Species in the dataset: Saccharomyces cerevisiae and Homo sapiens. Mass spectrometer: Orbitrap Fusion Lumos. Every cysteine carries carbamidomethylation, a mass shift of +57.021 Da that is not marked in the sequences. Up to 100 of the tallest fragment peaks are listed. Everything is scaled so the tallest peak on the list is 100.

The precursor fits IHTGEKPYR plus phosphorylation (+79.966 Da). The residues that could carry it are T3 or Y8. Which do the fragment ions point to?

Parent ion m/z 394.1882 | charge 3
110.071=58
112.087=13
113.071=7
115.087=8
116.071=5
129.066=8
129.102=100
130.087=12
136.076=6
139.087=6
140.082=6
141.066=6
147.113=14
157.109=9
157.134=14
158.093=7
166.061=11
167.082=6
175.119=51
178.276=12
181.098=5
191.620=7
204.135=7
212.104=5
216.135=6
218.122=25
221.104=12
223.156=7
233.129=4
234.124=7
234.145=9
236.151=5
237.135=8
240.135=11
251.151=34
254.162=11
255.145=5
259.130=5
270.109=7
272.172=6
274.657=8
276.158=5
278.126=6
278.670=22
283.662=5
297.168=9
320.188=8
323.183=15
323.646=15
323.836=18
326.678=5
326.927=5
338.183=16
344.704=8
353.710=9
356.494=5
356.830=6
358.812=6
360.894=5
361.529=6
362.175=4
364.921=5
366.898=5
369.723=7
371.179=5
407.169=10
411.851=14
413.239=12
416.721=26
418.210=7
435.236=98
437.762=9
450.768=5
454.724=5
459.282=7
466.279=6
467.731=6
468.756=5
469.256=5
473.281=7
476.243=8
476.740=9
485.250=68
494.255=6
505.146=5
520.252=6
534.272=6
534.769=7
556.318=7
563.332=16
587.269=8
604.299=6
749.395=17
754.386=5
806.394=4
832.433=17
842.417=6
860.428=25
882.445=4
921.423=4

Agreement with y3++ at 218.122, y3 at 435.236 and y6 at 749.395 is found for T3 but not for Y8. Localized to T3: IHT[+79.9663]GEKPYR.

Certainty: 0.99
Labelled peaks:
* 175.119 = y1
* 338.183 = y2
* 435.236 = y3
* 218.122 = y3++
* 563.332 = y4
* 749.395 = y6
* 356.494 = y8+++
* 251.151 = b2
* 157.109 = y1-H2O
* 158.093 = y1-NH3
* 418.210 = y3-NH3
* 832.433 = y7-H3PO4
* 416.721 = y7-H3PO4++
* 485.250 = y8-H3PO4++
* 520.252 = b5-H3PO4
* 223.156 = a2
* 361.529 = p-H3PO4+++
* 505.146 = int(HT[+79.9663]GE)
* 110.071 = imm(H)
* 112.087 = imm(R-NH3)
* 136.076 = imm(Y)
* 356.830 = y8+++ M+1